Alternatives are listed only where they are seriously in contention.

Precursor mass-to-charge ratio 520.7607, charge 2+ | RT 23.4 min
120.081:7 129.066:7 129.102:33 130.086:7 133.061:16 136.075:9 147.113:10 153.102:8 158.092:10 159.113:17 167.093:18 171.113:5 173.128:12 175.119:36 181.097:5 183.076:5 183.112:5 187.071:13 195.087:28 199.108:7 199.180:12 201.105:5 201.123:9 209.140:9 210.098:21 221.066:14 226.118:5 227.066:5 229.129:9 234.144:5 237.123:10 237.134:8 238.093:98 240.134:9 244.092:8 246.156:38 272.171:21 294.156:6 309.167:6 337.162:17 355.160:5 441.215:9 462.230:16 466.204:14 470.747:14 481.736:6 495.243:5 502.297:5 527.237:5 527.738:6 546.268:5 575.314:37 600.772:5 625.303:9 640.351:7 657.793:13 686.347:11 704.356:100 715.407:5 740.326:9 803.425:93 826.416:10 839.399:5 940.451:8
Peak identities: 175.119 y1 +R; 246.156 y2 +A; 462.230 y4 +SE; 575.314 y5 +L; 704.356 y6 +E; 803.425 y7 +V; 470.747 y8^2+ +H; 238.093 b2 +(+43.01)-GH; 337.162 b3 +V; 466.204 b4 +E; 158.092 y1-NH3; 229.129 y2-NH3; 686.347 y6-H2O; 210.098 a2; 309.167 a3; 173.128 int LS-CO; 183.112 int LS-H2O; 201.123 int LS; 209.140 int HV-CO; 237.134 int HV
First choice: (+43.01)-GHVELSEAR, probability 0.99
Elemental formula: C42H69N15O16
Mass error: +2.1 ppm
Backbone bonds with an ion: 7 of 8
Protein: Zinc finger CCCH-type antiviral protein 1-like (ZC3HAV1L, Q96H79)
Species: Homo sapiens
Order taken from the database: S6-E7

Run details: The material is from Homo sapiens. Sample details: clinical group: histologically normal; time: fetal; material: ovary; extract: basic reversed-phase peptide fractionation; method: basic reversed-phase fractionation, LTQ Orbitrap Elite; fraction: 10. Enzyme used for proteolysis: trypsin. Fragmentation type: HCD.